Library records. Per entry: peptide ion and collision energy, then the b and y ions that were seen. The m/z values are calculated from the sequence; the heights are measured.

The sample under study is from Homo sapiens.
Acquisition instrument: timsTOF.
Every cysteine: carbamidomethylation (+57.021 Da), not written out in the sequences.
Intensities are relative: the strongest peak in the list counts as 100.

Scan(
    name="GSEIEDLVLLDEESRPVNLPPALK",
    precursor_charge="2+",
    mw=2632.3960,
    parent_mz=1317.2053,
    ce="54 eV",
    MZ=[525.340, 631.257, 843.409, 956.494, 1191.721],
    h=[95.3, 80.4, 100.0, 41.1, 39.3],
    assignment=["y5+", "b6+", "b8+", "b9+", "y11+"]
)

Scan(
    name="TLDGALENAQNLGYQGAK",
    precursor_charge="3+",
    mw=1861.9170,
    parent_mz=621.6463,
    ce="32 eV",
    MZ=[215.139, 403.230, 582.294, 646.815, 700.351, 814.394, 824.900, 1163.580, 1292.623, 1297.638, 1460.702],
    h=[64.9, 72.0, 52.6, 31.6, 55.0, 45.0, 73.7, 100.0, 42.7, 33.9, 36.3],
    assignment=["b2+", "y4+", "y11++", "y12++", "b7+", "b8+", "y16++", "y11+", "y12+", "b13+", "b14+"]
)

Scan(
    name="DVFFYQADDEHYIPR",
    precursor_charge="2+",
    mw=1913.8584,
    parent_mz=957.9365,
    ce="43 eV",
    MZ=[272.172, 362.171, 385.256, 509.239, 548.319, 672.303, 685.378, 800.361, 814.421, 871.398, 929.448, 1044.474, 1115.512, 1243.570, 1367.554, 1406.634, 1643.701],
    h=[78.4, 93.7, 44.1, 69.4, 73.9, 41.4, 98.2, 61.3, 37.8, 100.0, 60.4, 37.8, 45.0, 50.4, 91.0, 36.9, 48.7],
    assignment=["y2+", "b3+", "y3+", "b4+", "y4+", "b5+", "y5+", "b6+", "y6+", "b7+", "y7+", "y8+", "y9+", "y10+", "b11+", "y11+", "b13+"]
)

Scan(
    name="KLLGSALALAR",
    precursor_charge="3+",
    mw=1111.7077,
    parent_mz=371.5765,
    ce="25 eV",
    MZ=[242.186, 246.156, 359.240, 412.292, 430.277, 499.324, 543.361, 570.361, 614.398, 683.445, 754.482, 758.452, 871.536],
    h=[19.0, 15.7, 17.8, 8.0, 100.0, 31.0, 24.1, 26.4, 10.5, 15.4, 8.0, 8.6, 13.2],
    assignment=["b2+", "y2+", "y3+", "b4+", "y4+", "b5+", "y5+", "b6+", "y6+", "b7+", "b8+", "y8+", "y9+"]
)

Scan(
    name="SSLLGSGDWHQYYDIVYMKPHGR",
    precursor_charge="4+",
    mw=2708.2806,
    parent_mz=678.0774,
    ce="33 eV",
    MZ=[232.140, 288.155, 297.677, 444.729, 458.261, 466.252, 494.263, 594.347, 689.850, 725.388, 771.382, 835.411, 888.451, 987.519, 1058.478, 1100.603, 1155.031],
    h=[32.0, 15.3, 30.0, 100.0, 34.7, 64.0, 30.7, 21.3, 40.3, 11.7, 45.0, 15.3, 25.7, 19.7, 16.7, 11.7, 14.7],
    assignment=["y2+", "b3+", "y5++", "y7++", "b5+", "y4+", "y8++", "y5+", "y11++", "y6+", "y12++", "y13++", "y7+", "y8+", "b18++", "y9+", "y19++"]
)

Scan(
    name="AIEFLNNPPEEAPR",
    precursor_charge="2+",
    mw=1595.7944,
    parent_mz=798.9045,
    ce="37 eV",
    MZ=[272.172, 314.171, 343.209, 461.239, 472.251, 574.324, 601.294, 688.366, 698.347, 795.400, 802.409, 899.462, 909.442, 996.515, 1023.485, 1136.569, 1283.638, 1325.637],
    h=[71.4, 51.3, 32.3, 25.9, 44.4, 52.9, 44.4, 27.0, 46.0, 100.0, 30.7, 20.6, 82.5, 19.6, 27.5, 28.6, 36.5, 42.3],
    assignment=["y2+", "b3+", "y3+", "b4+", "y4+", "b5+", "y5+", "b6+", "y6+", "y7+", "b7+", "b8+", "y8+", "b9+", "y9+", "y10+", "y11+", "b12+"]
)

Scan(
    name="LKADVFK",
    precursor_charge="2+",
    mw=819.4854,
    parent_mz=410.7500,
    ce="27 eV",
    MZ=[294.181, 393.250, 428.250, 508.277, 527.319, 579.314, 674.387, 707.409],
    h=[79.4, 22.4, 52.3, 46.3, 16.8, 89.3, 16.4, 100.0],
    assignment=["y2+", "y3+", "b4+", "y4+", "b5+", "y5+", "b6+", "y6+"]
)

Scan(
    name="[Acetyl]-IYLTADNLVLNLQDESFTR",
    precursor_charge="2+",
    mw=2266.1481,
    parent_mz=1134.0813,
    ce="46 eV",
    MZ=[276.167, 319.165, 423.235, 432.249, 510.267, 604.334, 639.310, 719.361, 754.337, 833.404, 882.395, 946.488, 995.479, 1045.556, 1109.522, 1158.641, 1222.606, 1321.675, 1385.767, 1434.759],
    h=[61.6, 100.0, 37.4, 14.3, 67.0, 18.2, 31.0, 33.0, 19.2, 30.5, 41.4, 40.9, 23.2, 37.9, 36.0, 35.0, 21.7, 18.2, 19.2, 18.2],
    assignment=["y2+", "b2+", "y3+", "b3+", "y4+", "b5+", "y5+", "b6+", "y6+", "b7+", "y7+", "b8+", "y8+", "b9+", "y9+", "b10+", "y10+", "y11+", "b12+", "y12+"]
)

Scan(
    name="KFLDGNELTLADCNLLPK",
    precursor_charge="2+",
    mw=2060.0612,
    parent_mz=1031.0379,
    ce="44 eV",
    MZ=[357.250, 504.282, 744.407, 804.389, 859.434, 917.473, 930.471, 1018.520, 1043.555, 1131.604, 1144.603, 1202.642, 1557.794],
    h=[52.7, 64.5, 18.9, 43.2, 65.1, 76.9, 100.0, 39.6, 39.6, 46.1, 37.3, 27.2, 17.2],
    assignment=["y3+", "b4+", "y6+", "b7+", "y7+", "b8+", "y8+", "b9+", "y9+", "b10+", "y10+", "b11+", "y14+"]
)

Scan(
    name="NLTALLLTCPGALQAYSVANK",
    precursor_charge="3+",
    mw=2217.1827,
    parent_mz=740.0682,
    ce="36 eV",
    MZ=[228.134, 261.156, 329.182, 332.193, 341.182, 400.219, 431.261, 440.730, 497.272, 513.303, 518.293, 609.828, 626.387, 681.357, 689.843, 739.471, 740.367, 752.394, 796.909, 840.519, 853.451, 880.452, 909.993, 945.511, 993.536, 1000.550, 1064.573, 1121.595, 1154.624, 1218.648, 1225.661, 1338.745, 1378.678, 1479.726],
    h=[38.0, 24.3, 23.3, 51.0, 27.7, 24.3, 19.7, 31.7, 34.0, 32.7, 21.3, 61.7, 72.7, 31.7, 43.0, 54.7, 44.3, 67.7, 23.0, 24.3, 33.3, 100.0, 16.7, 25.7, 15.3, 21.0, 28.7, 23.0, 28.0, 37.7, 21.3, 17.7, 23.7, 32.3],
    assignment=["b2+", "y2+", "b3+", "y3+", "y6++", "b4+", "y4+", "y8++", "y9++", "b5+", "y5+", "y12++", "b6+", "y6+", "y13++", "b7+", "y14++", "y7+", "y15++", "b8+", "y16++", "y8+", "y17++", "y18++", "y9+", "b9+", "y10+", "y11+", "b11+", "y12+", "b12+", "b13+", "y13+", "y14+"]
)

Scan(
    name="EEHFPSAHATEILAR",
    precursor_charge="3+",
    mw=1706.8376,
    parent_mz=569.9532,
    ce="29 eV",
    MZ=[387.229, 396.151, 455.759, 468.204, 472.324, 491.277, 503.723, 534.793, 543.220, 583.320, 601.367, 618.768, 656.854, 675.310, 702.414, 725.383, 767.370, 773.452, 798.342, 981.548, 1006.438, 1165.632],
    h=[45.8, 54.2, 47.8, 78.1, 53.2, 100.0, 42.8, 66.7, 60.7, 65.7, 59.2, 46.8, 67.7, 21.4, 51.2, 22.9, 65.7, 48.8, 49.2, 34.8, 25.9, 30.8],
    assignment=["y7++", "b3+", "y8++", "b8++", "y4+", "y9++", "b9++", "y10++", "b4+", "y11++", "y5+", "b11++", "y12++", "b12++", "y6+", "y13++", "b14++", "y7+", "b7+", "y9+", "b9+", "y11+"]
)

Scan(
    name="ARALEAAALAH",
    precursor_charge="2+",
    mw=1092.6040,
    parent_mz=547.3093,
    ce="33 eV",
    MZ=[227.114, 340.198, 411.235, 412.267, 482.272, 541.309, 553.309, 612.346, 683.383, 866.473, 867.505],
    h=[26.0, 29.9, 38.9, 19.3, 72.0, 28.9, 100.0, 9.0, 23.5, 88.4, 28.3],
    assignment=["y2+", "y3+", "y4+", "b4+", "y5+", "b5+", "y6+", "b6+", "b7+", "y9+", "b9+"]
)

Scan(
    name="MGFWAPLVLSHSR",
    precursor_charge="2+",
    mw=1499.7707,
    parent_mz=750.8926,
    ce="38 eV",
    MZ=[336.138, 486.242, 522.217, 593.254, 599.326, 690.307, 698.394, 803.391, 902.459, 908.531, 979.568, 1015.543, 1165.648],
    h=[37.6, 55.7, 48.3, 83.9, 61.8, 38.9, 57.7, 28.2, 23.5, 100.0, 98.7, 28.9, 33.5],
    assignment=["b3+", "y4+", "b4+", "b5+", "y5+", "b6+", "y6+", "b7+", "b8+", "y8+", "y9+", "b9+", "y10+"]
)